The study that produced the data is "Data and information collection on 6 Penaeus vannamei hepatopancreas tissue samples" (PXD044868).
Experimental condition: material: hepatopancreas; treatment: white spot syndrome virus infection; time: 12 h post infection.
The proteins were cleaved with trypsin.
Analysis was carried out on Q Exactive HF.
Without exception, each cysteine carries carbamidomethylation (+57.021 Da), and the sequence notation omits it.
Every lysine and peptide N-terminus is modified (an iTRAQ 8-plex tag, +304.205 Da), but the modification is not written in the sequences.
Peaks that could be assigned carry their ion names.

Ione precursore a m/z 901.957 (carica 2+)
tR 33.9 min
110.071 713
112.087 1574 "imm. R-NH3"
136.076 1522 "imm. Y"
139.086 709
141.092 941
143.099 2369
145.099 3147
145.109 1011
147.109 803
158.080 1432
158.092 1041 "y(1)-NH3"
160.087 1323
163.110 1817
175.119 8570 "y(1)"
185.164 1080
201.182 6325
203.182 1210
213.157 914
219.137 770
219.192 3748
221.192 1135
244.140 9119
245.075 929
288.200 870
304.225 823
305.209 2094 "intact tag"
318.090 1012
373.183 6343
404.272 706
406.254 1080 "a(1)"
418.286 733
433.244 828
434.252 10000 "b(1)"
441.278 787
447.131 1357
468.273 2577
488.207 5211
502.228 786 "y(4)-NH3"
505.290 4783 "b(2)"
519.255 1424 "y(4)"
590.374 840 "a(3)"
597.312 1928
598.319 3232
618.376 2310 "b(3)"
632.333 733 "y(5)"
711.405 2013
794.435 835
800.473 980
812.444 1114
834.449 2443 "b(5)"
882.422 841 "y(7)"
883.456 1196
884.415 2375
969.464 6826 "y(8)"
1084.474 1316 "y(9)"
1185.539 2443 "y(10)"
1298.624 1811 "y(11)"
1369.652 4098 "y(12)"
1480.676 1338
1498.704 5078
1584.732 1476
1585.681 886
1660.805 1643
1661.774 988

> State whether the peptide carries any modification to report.
No modifications to list.

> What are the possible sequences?
EALTDSSYISQER (near certain, 99%)

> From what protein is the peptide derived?
Large ribosomal subunit protein mL44 (C7M84_022355, A0A3R7MJL6), residues 39 to 51 (other genes whose proteins hold it: 1).

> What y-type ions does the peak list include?
y1, y4, y5, y7, y8, y9, y10, y11 and y12.